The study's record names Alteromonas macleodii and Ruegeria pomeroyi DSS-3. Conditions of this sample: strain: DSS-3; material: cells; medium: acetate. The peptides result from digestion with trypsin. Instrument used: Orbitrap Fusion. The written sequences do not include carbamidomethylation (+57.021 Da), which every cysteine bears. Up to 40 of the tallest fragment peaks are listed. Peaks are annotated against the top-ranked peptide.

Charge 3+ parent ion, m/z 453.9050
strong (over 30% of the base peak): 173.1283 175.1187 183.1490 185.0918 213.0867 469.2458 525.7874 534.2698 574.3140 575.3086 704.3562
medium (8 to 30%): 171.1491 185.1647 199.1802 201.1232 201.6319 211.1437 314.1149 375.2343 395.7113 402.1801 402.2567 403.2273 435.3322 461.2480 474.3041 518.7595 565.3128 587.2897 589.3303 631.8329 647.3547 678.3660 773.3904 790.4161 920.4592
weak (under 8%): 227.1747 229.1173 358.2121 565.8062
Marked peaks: y_1 175.1187, int PI-28 183.1490, a_2 185.0918, y_3^2 201.6319, int PI 211.1437, b_2 213.0867, int PIF 358.2121, y_7^2 395.7113, y_3 402.2567, y_8^2 469.2458, y_9^2 525.7874, y_10-18^2 565.3128, y_10-17^2 565.8062, y_10^2 574.3140, y_5-17 587.2897, y_11^2 631.8329, y_7-17 773.3904, y_7 790.4161, y_8-17 920.4592
Leading candidate: PDPIFSVSDARR - 99%
Elemental formula: C59H94N18O19; Calculated monoisotopic mass: 1358.6943 Da; Mass error: -0.8 ppm; Cleavages seen: 7 of 11; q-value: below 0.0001; Source protein: OmpR/PhoB-type domain-containing protein (SPO3454, Q5LMV8); Neutral mass: 1358.693 Da; Residues the ladder does not order: S6-D9, A10-R11
Probably mixed in: QAMAANQLMVER [z=3] - b_4 402.1801, y_3 403.2273, y_4 534.2698, y_5 647.3547